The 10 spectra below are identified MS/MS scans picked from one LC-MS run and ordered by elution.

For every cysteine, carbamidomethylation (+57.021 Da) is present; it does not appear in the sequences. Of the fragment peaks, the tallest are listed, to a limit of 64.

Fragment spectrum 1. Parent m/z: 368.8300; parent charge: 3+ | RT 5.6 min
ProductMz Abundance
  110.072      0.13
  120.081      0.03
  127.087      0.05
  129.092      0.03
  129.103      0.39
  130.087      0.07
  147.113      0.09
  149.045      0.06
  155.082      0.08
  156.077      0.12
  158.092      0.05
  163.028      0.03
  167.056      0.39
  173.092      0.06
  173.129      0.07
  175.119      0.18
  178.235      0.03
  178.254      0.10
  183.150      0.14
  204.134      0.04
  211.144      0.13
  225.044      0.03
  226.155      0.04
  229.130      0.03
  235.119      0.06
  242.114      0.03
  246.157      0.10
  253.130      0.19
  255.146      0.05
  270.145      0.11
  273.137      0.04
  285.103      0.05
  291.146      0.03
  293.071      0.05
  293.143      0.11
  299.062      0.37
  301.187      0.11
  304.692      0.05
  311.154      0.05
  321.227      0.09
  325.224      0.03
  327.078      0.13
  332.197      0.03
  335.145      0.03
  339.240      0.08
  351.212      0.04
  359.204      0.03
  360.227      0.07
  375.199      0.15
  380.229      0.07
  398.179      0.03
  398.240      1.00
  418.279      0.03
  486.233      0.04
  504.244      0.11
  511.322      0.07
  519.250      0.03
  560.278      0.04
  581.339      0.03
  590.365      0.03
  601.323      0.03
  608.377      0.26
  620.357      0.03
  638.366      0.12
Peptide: M[+15.9949]HNTTEEAR
Match confidence: 90%
Molecular formula: C42H69N15O18S
Peak labels: 175.12 y1, 375.20 y3, 110.07 imm H, 504.24 y4, 246.16 y2, 158.09 y1-NH3, 285.10 b2, 486.23 y4-H2O, 229.13 y2-NH3, 335.15 b3-CH4SO
Another precursor seems to contribute: KPLPPGK, charge 2, m/z 368.74; its peaks: 147.11 y1, 204.13 y2, 226.16 b2, 301.19 y3, 339.24 b3, 398.24 y4, 511.32 y5, 590.37 b6, 608.38 y6

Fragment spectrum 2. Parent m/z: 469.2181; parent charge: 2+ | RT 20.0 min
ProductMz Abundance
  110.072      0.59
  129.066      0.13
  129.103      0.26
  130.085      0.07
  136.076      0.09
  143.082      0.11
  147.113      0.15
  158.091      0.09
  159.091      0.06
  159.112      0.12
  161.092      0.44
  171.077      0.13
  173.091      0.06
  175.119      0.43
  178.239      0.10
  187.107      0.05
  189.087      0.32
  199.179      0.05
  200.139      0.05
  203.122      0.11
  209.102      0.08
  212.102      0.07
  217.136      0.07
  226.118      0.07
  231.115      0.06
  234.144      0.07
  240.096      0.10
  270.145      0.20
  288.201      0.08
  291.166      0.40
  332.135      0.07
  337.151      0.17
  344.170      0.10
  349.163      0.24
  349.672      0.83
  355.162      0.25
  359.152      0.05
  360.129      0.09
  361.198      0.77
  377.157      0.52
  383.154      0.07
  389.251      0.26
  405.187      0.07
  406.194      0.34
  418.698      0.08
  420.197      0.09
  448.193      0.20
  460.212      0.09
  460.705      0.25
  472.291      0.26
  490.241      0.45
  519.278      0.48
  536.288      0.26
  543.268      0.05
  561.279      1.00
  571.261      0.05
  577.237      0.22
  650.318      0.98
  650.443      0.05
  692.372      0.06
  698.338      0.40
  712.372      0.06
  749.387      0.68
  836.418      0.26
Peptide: [-17.0265]-QQHAEWR
Match confidence: 99%
Molecular formula: C41H56N14O12
Peak labels: 561.28 y4, 349.67 y5^2, 361.20 y2, 110.07 imm H, 377.16 b3, 490.24 y3, 175.12 y1, 698.34 y5, 460.71 prec-NH3^2, 349.16 a3, 577.24 b5, 448.19 b4, 240.10 b2, 344.17 y2-NH3, 360.13 b3-NH3, 158.09 y1-NH3, 420.20 a4, 460.21 prec-H2O^2, 209.10 HA internal, 212.10 a2, 405.19 y6-NH3^2, 159.09 imm W, 543.27 y4-H2O

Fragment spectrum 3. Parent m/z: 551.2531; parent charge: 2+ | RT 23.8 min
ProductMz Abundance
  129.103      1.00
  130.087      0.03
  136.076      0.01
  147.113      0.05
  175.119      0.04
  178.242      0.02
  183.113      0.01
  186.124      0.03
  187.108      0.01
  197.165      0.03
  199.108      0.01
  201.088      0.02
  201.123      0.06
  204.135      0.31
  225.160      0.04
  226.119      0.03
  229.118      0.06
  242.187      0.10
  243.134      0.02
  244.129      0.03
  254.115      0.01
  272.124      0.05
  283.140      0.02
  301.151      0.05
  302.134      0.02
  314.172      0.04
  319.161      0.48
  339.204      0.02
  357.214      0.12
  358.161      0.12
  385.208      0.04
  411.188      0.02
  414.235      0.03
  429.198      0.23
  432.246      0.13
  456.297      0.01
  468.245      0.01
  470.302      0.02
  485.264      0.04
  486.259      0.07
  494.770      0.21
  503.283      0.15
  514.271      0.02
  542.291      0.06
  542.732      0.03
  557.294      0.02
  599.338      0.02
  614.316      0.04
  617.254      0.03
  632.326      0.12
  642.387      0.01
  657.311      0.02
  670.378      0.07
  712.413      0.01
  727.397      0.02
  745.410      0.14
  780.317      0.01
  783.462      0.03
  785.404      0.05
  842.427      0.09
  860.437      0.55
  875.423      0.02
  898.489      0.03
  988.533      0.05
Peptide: RTDEDYFR
Match confidence: 90%
Molecular formula: C47H68N14O17
Peak labels: 175.12 y1, 617.25 b5, 542.73 prec-NH3^2, 136.08 imm Y, 780.32 b6

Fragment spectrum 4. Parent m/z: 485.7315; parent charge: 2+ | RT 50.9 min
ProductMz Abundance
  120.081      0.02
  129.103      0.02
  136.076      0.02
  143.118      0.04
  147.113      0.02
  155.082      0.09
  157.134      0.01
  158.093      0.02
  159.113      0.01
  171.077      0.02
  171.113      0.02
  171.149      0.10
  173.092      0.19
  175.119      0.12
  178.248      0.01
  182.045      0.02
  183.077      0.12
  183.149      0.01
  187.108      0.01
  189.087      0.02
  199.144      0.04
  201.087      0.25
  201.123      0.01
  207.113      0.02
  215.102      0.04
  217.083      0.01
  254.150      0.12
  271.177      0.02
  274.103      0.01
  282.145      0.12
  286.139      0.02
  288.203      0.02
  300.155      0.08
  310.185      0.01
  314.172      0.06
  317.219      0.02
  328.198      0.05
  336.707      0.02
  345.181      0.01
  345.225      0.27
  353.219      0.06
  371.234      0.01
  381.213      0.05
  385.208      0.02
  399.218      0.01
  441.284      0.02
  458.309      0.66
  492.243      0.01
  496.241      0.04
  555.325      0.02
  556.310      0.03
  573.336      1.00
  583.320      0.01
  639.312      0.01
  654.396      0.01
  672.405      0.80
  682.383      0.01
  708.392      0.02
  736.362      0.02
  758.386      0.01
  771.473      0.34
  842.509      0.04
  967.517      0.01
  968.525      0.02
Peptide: DM[+15.9949]DYLGIK
Match confidence: 90%
Molecular formula: C42H67N9O15S
Protein's organism: Moorella thermoacetica
Peak labels: 708.39 y6, 129.10 y1-H2O, 147.11 y1, 136.08 imm Y, 317.22 y3
Another precursor seems to contribute: EAVVDIGIR, charge 2, m/z 486.28; its peaks: 175.12 y1, 201.09 b2, 288.20 y2, 300.16 b3, 345.23 y3, 458.31 y4, 573.34 y5, 672.41 y6, 771.47 y7, 842.51 y8

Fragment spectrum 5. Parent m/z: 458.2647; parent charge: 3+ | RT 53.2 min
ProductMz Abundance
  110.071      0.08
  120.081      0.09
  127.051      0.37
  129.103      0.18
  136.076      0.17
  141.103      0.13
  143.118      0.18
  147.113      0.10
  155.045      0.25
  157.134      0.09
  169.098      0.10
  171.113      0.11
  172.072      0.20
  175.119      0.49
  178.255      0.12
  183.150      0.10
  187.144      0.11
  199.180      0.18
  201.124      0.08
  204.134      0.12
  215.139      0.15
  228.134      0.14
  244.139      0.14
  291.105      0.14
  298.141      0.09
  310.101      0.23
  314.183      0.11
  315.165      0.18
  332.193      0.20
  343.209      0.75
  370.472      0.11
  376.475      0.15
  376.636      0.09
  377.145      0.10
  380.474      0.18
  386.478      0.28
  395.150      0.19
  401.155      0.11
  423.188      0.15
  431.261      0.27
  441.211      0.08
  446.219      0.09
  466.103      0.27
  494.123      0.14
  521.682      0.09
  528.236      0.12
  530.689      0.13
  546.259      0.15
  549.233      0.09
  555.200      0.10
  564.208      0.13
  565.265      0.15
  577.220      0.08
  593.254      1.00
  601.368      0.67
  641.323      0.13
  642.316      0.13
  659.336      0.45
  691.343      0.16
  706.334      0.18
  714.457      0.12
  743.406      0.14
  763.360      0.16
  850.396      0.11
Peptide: KNDTSLIGLVQGK
Match confidence: 99%
Molecular formula: C59H105N17O20
Peak labels: 601.37 y6, 659.34 b6, 431.26 y4, 332.19 y3, 315.17 y3-NH3, 129.10 y1-H2O, 641.32 b6-H2O, 642.32 b6-NH3, 714.46 y7, 204.13 y2, 314.18 y3-H2O, 147.11 y1, 441.21 b4-H2O

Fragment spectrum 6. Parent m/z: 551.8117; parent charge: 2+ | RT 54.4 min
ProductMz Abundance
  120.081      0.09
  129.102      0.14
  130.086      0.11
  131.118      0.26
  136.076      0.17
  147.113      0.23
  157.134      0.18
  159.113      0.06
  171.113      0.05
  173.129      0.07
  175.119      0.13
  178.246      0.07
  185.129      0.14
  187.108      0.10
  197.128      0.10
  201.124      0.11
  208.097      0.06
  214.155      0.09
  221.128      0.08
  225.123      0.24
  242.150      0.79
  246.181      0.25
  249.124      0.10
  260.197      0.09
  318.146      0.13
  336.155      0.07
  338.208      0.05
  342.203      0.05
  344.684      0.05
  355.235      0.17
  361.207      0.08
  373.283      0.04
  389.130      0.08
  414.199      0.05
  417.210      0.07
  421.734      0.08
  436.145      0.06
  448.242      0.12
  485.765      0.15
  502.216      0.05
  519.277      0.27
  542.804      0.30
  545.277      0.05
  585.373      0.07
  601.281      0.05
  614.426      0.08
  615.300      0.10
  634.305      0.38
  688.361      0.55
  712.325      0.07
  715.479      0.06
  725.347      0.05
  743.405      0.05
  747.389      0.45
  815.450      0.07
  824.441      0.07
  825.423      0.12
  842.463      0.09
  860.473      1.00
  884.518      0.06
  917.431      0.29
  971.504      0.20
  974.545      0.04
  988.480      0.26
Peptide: IQLLDASDVK picked at isotope +1
Match confidence: 90%
Molecular formula: C48H84N12O17
Peak labels: 860.47 y8, 242.15 b2, 747.39 y7, 634.31 y6, 542.80 prec-NH3^2, 519.28 y5, 246.18 y2, 225.12 b2-NH3, 147.11 y1, 971.50 y9-NH3, 355.24 b3, 485.77 y9-H2O^2, 129.10 y1-H2O, 448.24 y4, 130.09 y1-NH3, 214.16 a2, 842.46 y8-H2O, 389.13 DASD internal, 361.21 y3, 421.73 y8-H2O^2, 342.20 LLD internal, 338.21 b3-NH3

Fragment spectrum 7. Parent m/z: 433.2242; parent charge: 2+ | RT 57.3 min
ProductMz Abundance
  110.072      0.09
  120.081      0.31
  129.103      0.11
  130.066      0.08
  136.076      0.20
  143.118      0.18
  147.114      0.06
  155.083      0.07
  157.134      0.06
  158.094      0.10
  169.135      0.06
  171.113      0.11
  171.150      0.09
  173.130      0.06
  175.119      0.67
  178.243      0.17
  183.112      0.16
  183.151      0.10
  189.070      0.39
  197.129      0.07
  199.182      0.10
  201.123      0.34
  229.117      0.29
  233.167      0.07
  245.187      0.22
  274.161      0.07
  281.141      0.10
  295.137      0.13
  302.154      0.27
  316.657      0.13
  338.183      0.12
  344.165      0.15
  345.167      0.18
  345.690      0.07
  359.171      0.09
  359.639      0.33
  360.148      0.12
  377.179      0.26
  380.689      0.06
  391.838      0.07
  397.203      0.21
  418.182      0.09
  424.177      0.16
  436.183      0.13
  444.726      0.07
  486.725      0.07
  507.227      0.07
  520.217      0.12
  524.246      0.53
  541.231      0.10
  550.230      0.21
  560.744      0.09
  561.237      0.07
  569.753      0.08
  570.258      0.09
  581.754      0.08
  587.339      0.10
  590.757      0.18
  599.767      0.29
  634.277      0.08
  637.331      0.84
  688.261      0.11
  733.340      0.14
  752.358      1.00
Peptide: IDLFSDR
Match confidence: 99%
Molecular formula: C38H60N10O13
Peak labels: 752.36 y6, 637.33 y5, 175.12 y1, 524.25 y4, 201.12 a2, 120.08 imm F, 229.12 b2, 377.18 y3, 360.15 y3-NH3, 158.09 y1-NH3, 359.17 y3-H2O

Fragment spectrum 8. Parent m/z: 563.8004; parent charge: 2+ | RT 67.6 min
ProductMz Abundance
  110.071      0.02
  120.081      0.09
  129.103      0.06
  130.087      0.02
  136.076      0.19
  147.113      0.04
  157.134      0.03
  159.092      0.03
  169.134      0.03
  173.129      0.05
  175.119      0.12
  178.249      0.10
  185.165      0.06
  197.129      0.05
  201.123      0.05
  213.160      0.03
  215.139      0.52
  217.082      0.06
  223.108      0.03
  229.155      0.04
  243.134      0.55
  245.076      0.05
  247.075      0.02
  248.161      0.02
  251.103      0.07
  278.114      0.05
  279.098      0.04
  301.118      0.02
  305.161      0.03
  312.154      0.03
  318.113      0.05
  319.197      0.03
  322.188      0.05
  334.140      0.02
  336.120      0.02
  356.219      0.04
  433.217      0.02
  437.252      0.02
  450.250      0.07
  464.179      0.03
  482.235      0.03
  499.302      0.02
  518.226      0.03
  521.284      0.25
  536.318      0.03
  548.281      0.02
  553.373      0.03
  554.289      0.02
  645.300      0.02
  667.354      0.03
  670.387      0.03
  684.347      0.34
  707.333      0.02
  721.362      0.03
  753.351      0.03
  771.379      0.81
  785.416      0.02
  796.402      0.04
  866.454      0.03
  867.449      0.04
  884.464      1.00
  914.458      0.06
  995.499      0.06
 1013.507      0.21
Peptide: LELSYAQFR
Match confidence: 99%
Molecular formula: C52H79N13O15
Peak labels: 884.46 y7, 771.38 y6, 243.13 b2, 215.14 a2, 684.35 y5, 521.28 y4, 1013.51 y8, 136.08 imm Y, 175.12 y1, 120.08 imm F, 251.10 SY internal, 450.25 y3, 995.50 y8-H2O, 201.12 LS internal, 322.19 y2, 173.13 LS-CO internal, 356.22 b3, 866.45 y7-H2O, 305.16 y2-NH3, 223.11 SY-CO internal, 433.22 y3-NH3
Another precursor seems to contribute: IADHAVNVAEMVVYR, charge 3, m/z 562.96; its peaks: 437.25 y3, 536.32 y4, 721.36 b7, 796.40 y6

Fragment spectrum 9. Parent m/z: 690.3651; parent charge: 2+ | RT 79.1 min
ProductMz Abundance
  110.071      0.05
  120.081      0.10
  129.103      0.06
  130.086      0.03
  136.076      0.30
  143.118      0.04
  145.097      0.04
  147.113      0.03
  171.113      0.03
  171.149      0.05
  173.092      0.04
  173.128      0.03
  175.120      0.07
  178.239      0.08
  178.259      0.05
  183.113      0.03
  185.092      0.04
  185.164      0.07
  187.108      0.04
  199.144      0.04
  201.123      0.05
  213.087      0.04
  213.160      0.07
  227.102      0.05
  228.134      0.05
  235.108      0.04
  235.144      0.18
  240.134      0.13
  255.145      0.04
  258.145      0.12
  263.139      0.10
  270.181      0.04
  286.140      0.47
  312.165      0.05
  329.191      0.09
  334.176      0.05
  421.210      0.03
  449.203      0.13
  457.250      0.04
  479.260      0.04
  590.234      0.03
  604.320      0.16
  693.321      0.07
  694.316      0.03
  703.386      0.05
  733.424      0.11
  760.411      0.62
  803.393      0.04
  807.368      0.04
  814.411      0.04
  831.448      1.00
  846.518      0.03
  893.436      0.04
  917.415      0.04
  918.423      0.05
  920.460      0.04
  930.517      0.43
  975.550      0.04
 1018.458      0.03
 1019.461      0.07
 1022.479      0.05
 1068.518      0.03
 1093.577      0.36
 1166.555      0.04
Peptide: DGIYVAGVFQGPR picked at isotope +1
Match confidence: 90%
Molecular formula: C63H95N17O18
Peak labels: 831.45 y8, 760.41 y7, 286.14 b3, 930.52 y9, 1093.58 y10, 136.08 imm Y, 235.14 YV-CO internal, 604.32 y5, 449.20 b4, 258.15 a3, 120.08 imm F, 263.14 YV internal, 329.19 y3, 175.12 y1, 312.17 y3-NH3, 703.39 y6, 334.18 GIY internal, 228.13 VAG internal, 457.25 y4, 143.12 GI-CO internal, 255.15 y2-NH3, 171.11 GI internal, 421.21 a4

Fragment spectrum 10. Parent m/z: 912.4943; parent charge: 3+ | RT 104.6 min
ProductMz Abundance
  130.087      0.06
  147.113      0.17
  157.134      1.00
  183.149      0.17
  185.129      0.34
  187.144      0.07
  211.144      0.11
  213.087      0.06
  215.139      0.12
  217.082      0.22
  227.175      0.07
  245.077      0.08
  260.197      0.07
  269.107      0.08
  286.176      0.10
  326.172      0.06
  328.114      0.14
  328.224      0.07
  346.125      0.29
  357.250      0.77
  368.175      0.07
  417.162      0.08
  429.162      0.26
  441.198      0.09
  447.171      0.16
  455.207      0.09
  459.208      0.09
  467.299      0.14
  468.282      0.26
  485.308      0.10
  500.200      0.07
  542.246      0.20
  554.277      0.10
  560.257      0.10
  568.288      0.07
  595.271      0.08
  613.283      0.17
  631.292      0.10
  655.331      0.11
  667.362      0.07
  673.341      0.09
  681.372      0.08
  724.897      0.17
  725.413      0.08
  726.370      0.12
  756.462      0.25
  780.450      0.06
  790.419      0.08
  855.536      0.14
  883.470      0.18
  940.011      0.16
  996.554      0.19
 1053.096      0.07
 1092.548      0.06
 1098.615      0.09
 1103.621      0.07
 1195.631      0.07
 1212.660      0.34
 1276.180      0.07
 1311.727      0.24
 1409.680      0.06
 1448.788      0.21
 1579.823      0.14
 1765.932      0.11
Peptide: AITDETILISVMHVNNEVGTIQPIK
Match confidence: 99%
Molecular formula: C120H203N31O39S
Peak labels: 157.13 a2, 357.25 y3, 185.13 b2, 1212.66 y11, 346.13 TDE internal, 468.28 y4-NH3, 756.46 y7, 1311.73 y12, 217.08 TD internal, 1448.79 y13, 996.55 y18^2, 883.47 y16^2, 147.11 y1, 183.15 PI-CO internal, 613.28 b6-H2O, 724.90 y13^2, 940.01 y17^2, 447.17 TDET internal, 1579.82 y14, 467.30 y4-H2O, 855.54 y8, 328.11 TDE-H2O internal, 726.37 b7-H2O, 215.14 IT internal, 211.14 PI internal, 1765.93 y16, 485.31 y4, 631.29 b6, 286.18 b3, 459.21 ITDE internal, 455.21 SVMH internal, 1098.62 y10, 269.11 MH internal, 245.08 DE internal, 790.42 y14^2, 1053.10 y19^2, 187.14 IT-CO internal, 260.20 y2, 368.18 VMH internal, 1103.62 y20^2, 227.18 IL internal, 328.22 TIL internal, 1195.63 y11-NH3, 1276.18 y23^2, 130.09 y1-NH3

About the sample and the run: Organism of origin: Moorella thermoacetica ATCC 39073. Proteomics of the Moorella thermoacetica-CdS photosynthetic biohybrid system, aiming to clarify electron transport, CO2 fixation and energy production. Conditions of this sample: strain: ATCC 39073. The proteins had been digested by trypsin. Mass spectrometer Orbitrap Fusion Lumos, fragmentation HCD.